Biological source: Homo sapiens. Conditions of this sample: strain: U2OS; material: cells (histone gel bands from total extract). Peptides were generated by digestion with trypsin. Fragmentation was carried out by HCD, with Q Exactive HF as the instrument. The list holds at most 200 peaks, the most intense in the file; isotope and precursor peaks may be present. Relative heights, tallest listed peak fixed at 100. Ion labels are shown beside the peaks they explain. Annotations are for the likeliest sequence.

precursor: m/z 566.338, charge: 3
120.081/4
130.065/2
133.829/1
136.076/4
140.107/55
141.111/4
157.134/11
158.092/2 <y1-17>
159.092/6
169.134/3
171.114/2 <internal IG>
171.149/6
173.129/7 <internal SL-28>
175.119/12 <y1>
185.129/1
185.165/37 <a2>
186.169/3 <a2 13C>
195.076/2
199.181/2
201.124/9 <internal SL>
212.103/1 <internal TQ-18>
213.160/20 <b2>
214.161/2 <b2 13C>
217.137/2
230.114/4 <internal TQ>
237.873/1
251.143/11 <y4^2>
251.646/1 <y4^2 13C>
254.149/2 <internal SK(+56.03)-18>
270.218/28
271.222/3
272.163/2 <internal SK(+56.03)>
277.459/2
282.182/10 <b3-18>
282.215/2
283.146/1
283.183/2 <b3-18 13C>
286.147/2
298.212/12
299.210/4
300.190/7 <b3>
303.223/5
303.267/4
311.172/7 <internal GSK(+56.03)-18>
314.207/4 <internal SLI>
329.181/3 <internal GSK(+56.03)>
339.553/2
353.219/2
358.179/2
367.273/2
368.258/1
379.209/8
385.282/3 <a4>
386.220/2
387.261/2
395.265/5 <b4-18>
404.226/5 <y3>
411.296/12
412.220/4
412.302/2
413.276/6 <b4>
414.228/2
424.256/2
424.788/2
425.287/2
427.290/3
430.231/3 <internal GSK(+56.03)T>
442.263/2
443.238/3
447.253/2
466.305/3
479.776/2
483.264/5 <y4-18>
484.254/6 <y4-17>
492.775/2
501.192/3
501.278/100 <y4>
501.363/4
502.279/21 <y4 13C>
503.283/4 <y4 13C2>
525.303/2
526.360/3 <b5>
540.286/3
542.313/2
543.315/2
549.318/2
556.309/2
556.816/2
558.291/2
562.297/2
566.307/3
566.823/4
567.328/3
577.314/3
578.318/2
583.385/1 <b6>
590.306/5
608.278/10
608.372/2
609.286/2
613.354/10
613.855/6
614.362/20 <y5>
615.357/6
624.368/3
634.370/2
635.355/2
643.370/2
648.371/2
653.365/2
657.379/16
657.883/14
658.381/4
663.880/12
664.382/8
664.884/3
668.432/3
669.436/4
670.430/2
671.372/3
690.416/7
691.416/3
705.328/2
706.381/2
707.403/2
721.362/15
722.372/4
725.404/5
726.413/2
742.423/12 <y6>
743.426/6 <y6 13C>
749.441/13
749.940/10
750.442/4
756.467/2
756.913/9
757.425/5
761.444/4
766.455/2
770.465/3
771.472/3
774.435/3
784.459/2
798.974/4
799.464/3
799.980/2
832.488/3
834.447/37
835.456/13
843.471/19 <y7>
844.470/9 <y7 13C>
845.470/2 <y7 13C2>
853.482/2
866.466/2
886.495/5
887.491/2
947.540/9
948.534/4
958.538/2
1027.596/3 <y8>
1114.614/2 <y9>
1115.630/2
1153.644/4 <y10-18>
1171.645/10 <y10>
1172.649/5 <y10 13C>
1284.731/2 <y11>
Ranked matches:
1. LVSLIGSK(+56.03)TQIPTQR (probable, 90%)
Protein's organism: Homo sapiens; Order not shown by the fragments: L1-V2, T13-Q14